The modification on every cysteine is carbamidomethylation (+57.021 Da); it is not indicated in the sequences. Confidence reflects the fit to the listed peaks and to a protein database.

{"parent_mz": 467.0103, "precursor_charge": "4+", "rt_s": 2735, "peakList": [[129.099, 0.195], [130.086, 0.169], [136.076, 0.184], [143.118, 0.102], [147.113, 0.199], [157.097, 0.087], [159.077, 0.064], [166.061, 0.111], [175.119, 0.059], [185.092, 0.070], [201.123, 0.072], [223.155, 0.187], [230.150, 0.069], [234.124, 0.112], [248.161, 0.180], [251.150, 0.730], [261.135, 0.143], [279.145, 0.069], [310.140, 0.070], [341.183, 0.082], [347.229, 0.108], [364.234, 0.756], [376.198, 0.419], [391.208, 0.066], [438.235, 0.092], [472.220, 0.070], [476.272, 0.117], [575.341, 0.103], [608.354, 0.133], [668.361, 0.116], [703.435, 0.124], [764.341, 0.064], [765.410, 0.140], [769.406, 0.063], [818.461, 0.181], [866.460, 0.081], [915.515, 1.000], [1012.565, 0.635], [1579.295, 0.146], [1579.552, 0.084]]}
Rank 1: IHIPFTGSPPDKVEVTK, 0.99
PTMs: none
Elemental formula: C86H137N21O25
Calculated mass: 1864.0094 Da
Precursor mass error: +1.4 ppm
Matched intensity: 72%
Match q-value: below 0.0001
Order not fixed by the main ion series: I1-H2, P4-F5, T6-S8
Fragment assignments:
- 147.11: y1
- 248.16: y2
- 347.23: y3
- 476.27: y4
- 575.34: y5
- 703.44: y6
- 818.46: y7
- 915.52: y8
- 1012.57: y9
- 251.15: b2
- 364.23: b3
- 608.35: b5
- 130.09: y1-NH3
- 230.15: y2-H2O
- 223.16: a2
- 157.10: int(SP-CO)
- 159.08: int(TG)
- 185.09: int(SP)
- 201.12: int(VT)
- 310.14: int(PPD)
- 341.18: int(PDK)
- 438.24: int(PPDK)
- 668.36: int(PDKVEV)

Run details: The sample is from Schistosoma mansoni. Recorded for this sample: material: esophageal fragment; time: adult, 45 days after mouse infection. Proteins were cut into peptides with trypsin.